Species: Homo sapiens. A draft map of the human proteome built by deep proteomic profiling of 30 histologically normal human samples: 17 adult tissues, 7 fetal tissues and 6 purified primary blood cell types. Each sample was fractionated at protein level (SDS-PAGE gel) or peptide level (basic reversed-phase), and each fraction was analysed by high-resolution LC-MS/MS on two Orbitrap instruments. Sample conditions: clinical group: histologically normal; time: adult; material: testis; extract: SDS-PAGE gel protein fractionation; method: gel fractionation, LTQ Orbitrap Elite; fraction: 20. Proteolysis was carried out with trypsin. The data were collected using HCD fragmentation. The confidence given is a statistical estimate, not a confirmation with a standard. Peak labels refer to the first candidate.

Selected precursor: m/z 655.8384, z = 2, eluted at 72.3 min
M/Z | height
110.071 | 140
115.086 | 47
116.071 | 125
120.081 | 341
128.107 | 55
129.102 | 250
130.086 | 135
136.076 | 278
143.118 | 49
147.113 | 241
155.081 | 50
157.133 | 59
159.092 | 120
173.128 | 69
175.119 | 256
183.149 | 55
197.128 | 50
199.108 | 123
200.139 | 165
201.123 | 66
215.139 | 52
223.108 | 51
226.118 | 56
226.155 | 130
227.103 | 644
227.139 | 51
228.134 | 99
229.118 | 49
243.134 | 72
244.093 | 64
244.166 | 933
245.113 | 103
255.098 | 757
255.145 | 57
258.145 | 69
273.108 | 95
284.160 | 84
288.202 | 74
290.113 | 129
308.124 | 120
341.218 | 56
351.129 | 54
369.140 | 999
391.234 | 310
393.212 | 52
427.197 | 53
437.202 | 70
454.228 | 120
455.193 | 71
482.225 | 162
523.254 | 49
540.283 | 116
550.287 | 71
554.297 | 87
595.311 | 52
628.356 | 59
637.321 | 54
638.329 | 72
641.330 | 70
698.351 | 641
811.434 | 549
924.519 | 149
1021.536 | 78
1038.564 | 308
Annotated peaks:
147.113,y1
244.166,y2
391.234,y3
554.297,y4
641.330,y5
698.351,y6
811.434,y7
924.519,y8
1038.564,y9
273.108,b2
129.102,y1-H2O
130.086,y1-NH3
226.155,y2-H2O
227.139,y2-NH3
1021.536,y9-NH3
255.098,b2-H2O
369.140,b3-H2O
482.225,b4-H2O
595.311,b5-H2O
116.071,a1
245.113,a2
200.139,internal-NL-CO
228.134,internal-NL
244.093,internal-EN
258.145,internal-LGS
290.113,internal-GSY-H2O
308.124,internal-GSY
341.218,internal-NLL
455.193,internal-GSYF
120.081,imm(F)
136.076,imm(Y)
Best match: (+42.01)-TENLLGSYFPK (99%)
Modifications: acetylation on the N-terminus; Chemical formula: C61H91N13O19; Theoretical neutral mass: 1309.6554 Da; Mass error: +5.2 ppm; Matched intensity: 71%; Bond coverage: 9 of 10; Protein's organism: Homo sapiens; Observed mass: 1309.662 Da; Residues the ladder does not order: T1-E2